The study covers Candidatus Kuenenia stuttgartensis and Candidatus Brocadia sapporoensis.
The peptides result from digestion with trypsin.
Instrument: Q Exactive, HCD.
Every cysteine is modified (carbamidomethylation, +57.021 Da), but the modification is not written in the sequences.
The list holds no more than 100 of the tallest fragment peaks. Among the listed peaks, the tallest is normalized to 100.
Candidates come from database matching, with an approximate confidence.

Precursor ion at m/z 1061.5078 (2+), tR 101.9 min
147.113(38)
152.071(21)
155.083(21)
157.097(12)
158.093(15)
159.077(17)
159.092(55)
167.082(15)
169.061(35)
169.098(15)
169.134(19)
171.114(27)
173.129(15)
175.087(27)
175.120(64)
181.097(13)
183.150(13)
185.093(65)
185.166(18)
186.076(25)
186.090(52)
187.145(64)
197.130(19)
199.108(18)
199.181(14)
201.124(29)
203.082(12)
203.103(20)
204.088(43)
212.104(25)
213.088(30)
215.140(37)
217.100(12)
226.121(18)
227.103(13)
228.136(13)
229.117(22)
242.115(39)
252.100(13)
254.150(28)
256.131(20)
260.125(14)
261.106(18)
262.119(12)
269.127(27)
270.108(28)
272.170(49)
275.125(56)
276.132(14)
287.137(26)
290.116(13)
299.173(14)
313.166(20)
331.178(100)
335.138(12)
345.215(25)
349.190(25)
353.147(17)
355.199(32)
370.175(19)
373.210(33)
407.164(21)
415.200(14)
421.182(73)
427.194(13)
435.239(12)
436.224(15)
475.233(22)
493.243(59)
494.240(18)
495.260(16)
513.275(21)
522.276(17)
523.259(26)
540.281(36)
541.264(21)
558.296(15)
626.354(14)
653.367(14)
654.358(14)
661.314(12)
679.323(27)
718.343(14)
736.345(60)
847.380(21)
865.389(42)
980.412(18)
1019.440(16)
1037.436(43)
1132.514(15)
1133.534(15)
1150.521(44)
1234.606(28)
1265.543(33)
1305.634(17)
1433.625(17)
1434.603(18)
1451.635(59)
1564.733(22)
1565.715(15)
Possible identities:
1) GQTTGLIWDLGDEGWGSW(ox)K | 90%
Modifications: oxidation on W18
Chemical formula: C96H136N24O31
Calculated mass: 2120.9803 Da
Mass error: +9.8 ppm
Explained intensity: 46%
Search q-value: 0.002
Neutral mass: 2121.001 Da
Labelled peaks: 147.113 (y1+), 158.093 (a2+), 159.092 (Imm-W), 169.061 (b2-NH3+), 186.090 (b2+), 242.115 (int(TTG-H2O)), 260.125 (int(TTG)), 269.127 (b3-H2O+), 270.108 (b3-NH3+), 287.137 (b3+), 331.178 (y2-H2O+), 349.190 (y2+), 370.175 (b4-H2O+), 373.210 (int(TTGL)), 415.200 (int(IWD)), 427.194 (b5-H2O+), 436.224 (y3+), 475.233 (y4-H2O+), 493.243 (y4+), 540.281 (b6-H2O+), 541.264 (b6-NH3+), 558.296 (b6+), 653.367 (b7-H2O+), 654.358 (b7-NH3+), 661.314 (y5-H2O+), 679.323 (y5+), 718.343 (y6-H2O+), 736.345 (y6+), 847.380 (y7-H2O+), 865.389 (y7+), 980.412 (y8+), 1019.440 (y9-H2O+), 1037.436 (y9+), 1132.514 (y10-H2O+), 1150.521 (y10+), 1265.543 (y11+), 1433.625 (y12-H2O+), 1434.603 (y12-NH3+), 1451.635 (y12+), 1564.733 (y13+)